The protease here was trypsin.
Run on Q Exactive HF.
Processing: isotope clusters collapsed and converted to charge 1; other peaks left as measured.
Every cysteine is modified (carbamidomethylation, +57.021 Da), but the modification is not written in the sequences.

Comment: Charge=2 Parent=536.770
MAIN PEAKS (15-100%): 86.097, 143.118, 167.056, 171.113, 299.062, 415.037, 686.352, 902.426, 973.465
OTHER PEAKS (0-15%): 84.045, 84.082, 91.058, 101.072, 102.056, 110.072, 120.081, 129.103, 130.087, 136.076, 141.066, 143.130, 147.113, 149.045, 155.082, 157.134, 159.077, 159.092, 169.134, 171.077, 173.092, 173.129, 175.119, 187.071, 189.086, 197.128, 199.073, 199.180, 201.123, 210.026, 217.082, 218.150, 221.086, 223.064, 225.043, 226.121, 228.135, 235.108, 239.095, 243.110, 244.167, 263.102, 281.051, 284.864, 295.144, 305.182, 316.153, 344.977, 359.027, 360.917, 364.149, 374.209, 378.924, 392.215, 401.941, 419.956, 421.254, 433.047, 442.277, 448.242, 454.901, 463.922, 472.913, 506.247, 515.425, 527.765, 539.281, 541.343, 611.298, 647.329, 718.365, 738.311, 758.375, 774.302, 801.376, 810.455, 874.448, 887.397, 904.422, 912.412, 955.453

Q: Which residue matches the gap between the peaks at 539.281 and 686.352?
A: The spacing of 147.071 matches phenylalanine (F), whose residue mass is 147.068.

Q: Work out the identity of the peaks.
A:
mz,ion
147.113,y1
218.150,y2
305.182,y3
392.215,y4
539.281,y5
686.352,y6
801.376,y7
902.426,y8
973.465,y9
171.113,b2
129.103,y1-H2O
130.087,y1-NH3
201.123,y2-NH3
955.453,y9-H2O
143.118,a2
244.167,a3
527.765,p-H2O 2+
364.149,int. TDF
84.082,imm(K-NH3)
120.081,imm(F)

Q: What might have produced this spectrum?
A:
1. VATDFFSSAK - 0.99